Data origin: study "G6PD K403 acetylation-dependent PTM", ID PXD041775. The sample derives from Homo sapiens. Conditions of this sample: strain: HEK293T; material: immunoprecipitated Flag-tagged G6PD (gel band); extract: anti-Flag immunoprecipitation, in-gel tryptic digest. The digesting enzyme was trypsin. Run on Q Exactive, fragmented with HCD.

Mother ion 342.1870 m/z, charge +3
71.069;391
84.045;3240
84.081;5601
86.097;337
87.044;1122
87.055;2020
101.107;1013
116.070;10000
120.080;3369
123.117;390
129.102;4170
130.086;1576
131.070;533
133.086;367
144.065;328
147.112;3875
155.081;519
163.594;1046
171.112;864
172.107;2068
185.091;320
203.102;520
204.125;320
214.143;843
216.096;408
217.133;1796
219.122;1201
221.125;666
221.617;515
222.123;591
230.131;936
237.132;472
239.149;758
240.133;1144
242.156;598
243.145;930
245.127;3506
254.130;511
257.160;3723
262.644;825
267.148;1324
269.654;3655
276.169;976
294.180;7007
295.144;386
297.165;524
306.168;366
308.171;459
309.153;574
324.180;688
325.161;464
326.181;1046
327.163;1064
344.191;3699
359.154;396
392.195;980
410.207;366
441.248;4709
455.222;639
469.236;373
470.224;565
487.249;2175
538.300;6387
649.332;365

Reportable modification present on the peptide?
No, there is none to report.

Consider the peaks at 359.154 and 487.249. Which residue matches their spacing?
A residue mass of 128.095, that of lysine (K), matches the observed gap of 128.095.

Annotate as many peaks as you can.
imm. K-NH3 (84.081) | imm. L/I (86.097) | a1 (101.107) | imm. F (120.080) | y1-H2O (129.102) | y1-NH3 (130.086) | y1 (147.112) | y4++ (269.654) | y2-H2O (276.169) | y2 (294.180) | b3 (359.154) | internal MLF (392.195) | b4-H2O (469.236) | b4-NH3 (470.224) | b4 (487.249) | y4 (538.300)

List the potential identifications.
KDDKMLFK, 0.90

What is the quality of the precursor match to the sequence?
By calculation the m/z is 342.1880, which means an error of -3.1 ppm.

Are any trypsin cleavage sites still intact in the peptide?
2, C-terminal to K1 and K4.

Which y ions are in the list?
y1, y2 and y4.